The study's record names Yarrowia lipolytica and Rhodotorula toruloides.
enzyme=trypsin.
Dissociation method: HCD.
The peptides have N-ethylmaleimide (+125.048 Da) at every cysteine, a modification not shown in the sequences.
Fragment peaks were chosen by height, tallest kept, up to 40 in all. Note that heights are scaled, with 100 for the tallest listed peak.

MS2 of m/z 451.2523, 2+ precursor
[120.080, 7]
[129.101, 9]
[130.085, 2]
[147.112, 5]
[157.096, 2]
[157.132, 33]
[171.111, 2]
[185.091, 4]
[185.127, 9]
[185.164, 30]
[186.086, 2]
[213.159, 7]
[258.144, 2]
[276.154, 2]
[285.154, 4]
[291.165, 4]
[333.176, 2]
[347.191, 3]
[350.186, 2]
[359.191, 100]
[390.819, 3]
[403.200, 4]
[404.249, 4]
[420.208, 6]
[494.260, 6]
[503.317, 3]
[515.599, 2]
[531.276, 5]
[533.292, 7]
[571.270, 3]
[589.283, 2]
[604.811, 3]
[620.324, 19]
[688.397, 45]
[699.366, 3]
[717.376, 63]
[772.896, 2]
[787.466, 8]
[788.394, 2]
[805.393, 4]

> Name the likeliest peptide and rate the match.
ALPSLSGEK - high, 99%

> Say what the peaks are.
y1 = 147.112, y2 = 276.154, y3 = 333.176, y4 = 420.208, y5 = 533.292, y6 = 620.324, y7 = 717.376, y7^2 = 359.191, b2 = 185.127, y1-H2O = 129.101, y1-NH3 = 130.085, y2-H2O = 258.144, y7-H2O = 699.366, y7-H2O^2 = 350.186, a2 = 157.132, PS-CO internal = 157.096, PS internal = 185.091, PSLSGE internal = 571.270